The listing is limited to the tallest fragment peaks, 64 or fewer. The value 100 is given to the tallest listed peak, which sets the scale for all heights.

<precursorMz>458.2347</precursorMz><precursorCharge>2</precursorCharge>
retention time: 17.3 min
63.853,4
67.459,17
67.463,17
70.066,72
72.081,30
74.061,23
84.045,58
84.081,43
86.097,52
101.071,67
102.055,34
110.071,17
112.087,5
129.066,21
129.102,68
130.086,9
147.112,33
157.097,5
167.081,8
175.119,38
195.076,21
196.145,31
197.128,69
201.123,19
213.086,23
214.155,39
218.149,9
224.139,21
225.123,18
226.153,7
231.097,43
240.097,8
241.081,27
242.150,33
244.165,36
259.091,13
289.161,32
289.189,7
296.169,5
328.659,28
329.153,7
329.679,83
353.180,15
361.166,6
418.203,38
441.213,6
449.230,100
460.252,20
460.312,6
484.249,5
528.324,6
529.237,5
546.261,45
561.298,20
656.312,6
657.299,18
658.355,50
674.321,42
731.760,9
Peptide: QLQQENR (prob. 99%)
Chemical formula: C36H62N14O14
Monoisotopic mass: 914.4570 Da
Precursor error: -2.3 ppm
Intensity explained: 44%
Backbone bonds with an ion: 5 of 6
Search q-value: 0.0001
Protein: Structural maintenance of chromosomes protein 3 (SMC3, Q9UQE7)
Residues: 806-812
Peak labels: 175.119 y1+, 289.161 y2+, 418.203 y3+, 546.261 y4+, 674.321 y5+, 242.150 b2+, 529.237 y4-NH3+, 656.312 y5-H2O+, 657.299 y5-NH3+, 328.659 y5-H2O++, 329.153 y5-NH3++, 224.139 b2-H2O+, 225.123 b2-NH3+, 353.180 b3-NH3+, 101.071 a1+, 214.155 a2+, 449.230 prec-H2O++, 84.045 immonium E-H2O, 86.097 immonium L/I, 102.055 immonium E, 112.087 immonium R-NH3

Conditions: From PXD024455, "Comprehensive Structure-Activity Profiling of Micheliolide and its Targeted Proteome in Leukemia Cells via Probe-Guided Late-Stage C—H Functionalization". Taxon: Homo sapiens. The sample: strain: M9-ENL1; material: cell lysate; extract: neutravidin pull-down with biotinylated micheliolide probe. Protein cleavage by trypsin. The spectra come from Q Exactive Plus, and fragmentation was by HCD.